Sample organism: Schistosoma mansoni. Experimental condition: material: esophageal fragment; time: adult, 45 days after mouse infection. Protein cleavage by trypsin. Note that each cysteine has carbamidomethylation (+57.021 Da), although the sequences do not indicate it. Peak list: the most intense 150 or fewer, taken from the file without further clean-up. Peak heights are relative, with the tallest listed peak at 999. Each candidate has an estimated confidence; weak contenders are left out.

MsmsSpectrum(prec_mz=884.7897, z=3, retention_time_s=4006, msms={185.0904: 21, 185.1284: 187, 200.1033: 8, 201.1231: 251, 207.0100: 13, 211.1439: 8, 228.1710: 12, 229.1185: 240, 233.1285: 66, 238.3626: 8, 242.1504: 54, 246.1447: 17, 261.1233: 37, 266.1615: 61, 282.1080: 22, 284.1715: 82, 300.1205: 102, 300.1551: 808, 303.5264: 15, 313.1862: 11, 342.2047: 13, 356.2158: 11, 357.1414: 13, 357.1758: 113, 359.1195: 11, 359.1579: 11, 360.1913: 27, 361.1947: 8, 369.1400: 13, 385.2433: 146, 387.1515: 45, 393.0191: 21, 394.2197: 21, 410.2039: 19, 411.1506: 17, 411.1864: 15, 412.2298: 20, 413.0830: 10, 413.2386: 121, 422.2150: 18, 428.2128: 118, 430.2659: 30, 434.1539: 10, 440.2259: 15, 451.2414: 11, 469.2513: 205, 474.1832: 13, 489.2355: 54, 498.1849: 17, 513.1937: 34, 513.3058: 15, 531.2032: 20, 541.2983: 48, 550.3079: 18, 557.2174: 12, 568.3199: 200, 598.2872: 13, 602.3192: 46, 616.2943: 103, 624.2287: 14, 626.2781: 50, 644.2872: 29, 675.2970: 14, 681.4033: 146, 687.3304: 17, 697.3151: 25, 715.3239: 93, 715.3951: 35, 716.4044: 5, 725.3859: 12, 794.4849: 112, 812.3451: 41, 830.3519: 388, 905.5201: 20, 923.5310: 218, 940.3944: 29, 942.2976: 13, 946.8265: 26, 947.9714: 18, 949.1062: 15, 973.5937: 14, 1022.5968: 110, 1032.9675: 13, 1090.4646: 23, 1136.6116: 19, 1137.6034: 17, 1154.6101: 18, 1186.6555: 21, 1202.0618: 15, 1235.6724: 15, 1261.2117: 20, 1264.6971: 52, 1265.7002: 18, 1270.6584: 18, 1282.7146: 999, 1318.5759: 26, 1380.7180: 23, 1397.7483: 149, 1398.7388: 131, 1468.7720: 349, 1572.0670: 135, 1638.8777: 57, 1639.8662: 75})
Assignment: AIDLQPSDSSGLADPYVEIIVGQHK, probability 0.99
Modifications: none; Intensity explained: 73%; Backbone bonds with an ion: 17 of 24; Order not fixed by the main ion series: A1-I2, P6-S7, D8-S10, G11-L12, P15-Y16, H24-K25
Fragment assignments:
* 185.0904 = internal PS
* 185.1284 = b2
* 201.1231 = internal ID-CO
* 229.1185 = internal ID
* 233.1285 = internal PY-CO
* 242.1504 = internal LQ
* 261.1233 = internal PY
* 266.1615 = y2-H2O
* 282.1080 = internal PSD-H2O
* 284.1715 = y2
* 300.1205 = internal PSD
* 300.1551 = b3
* 342.2047 = internal IDL
* 356.2158 = internal EII
* 357.1758 = internal DLQ
* 360.1913 = internal PYV
* 361.1947 = internal PYV isotope
* 385.2433 = a4
* 387.1515 = internal PSDS
* 394.2197 = y3-H2O
* 412.2298 = y3
* 413.2386 = b4
* 422.2150 = internal VGQH
* 451.2414 = y4-H2O
* 469.2513 = y4
* 474.1832 = internal PSDSS
* 489.2355 = internal PYVE
* 513.3058 = a5
* 531.2032 = internal PSDSSG
* 541.2983 = b5
* 568.3199 = y5
* 602.3192 = internal PYVEI
* 681.4033 = y6
* 725.3859 = b7
* 794.4849 = y7
* 905.5201 = y8-H2O
* 923.5310 = y8
* 1022.5968 = y9
* 1264.6971 = y11-H2O
* 1265.7002 = y11-H2O isotope
* 1282.7146 = y11
* 1380.7180 = y12-NH3
* 1397.7483 = y12
* 1468.7720 = y13
* 1638.8777 = y15